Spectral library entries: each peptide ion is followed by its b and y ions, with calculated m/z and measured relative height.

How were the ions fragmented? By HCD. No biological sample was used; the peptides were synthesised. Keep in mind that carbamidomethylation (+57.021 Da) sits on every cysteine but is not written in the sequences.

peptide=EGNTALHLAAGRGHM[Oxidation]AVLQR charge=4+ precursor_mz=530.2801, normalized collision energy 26
175.119 1 y1
187.071 1 b2
301.114 1 b3
367.205 5 y6²⁺
416.262 13 y3
465.926 7 y13³⁺
511.612 46 y14³⁺
515.330 8 y4
549.307 55 y15³⁺
570.806 11 y10²⁺
572.986 100 y16³⁺
586.367 7 y5
606.325 34 y11²⁺
606.669 48 y17³⁺
641.844 36 y12²⁺
644.683 24 y18³⁺
663.690 20 y19³⁺
698.385 30 y13²⁺
766.915 4 y14²⁺

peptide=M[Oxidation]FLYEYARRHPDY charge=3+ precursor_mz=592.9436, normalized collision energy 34
182.081 4 y1
295.111 13 b2
297.108 3 y2
394.161 15 y3
408.195 9 b3
457.733 6 y7²⁺
531.220 3 y4
539.265 20 y8²⁺
603.786 44 y9²⁺
623.805 3 b9²⁺
685.318 100 y10²⁺
687.321 3 y5
741.860 91 y11²⁺
798.375 2 b12²⁺
815.394 34 y12²⁺

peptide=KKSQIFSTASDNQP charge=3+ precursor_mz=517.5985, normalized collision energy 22
116.071 49 y1
366.724 3 b6²⁺
410.240 1 b7²⁺
460.764 2 b8²⁺
496.282 8 b9²⁺
585.372 1 b5
597.312 15 b11²⁺
654.333 23 b12²⁺
718.362 100 b13²⁺
732.440 1 b6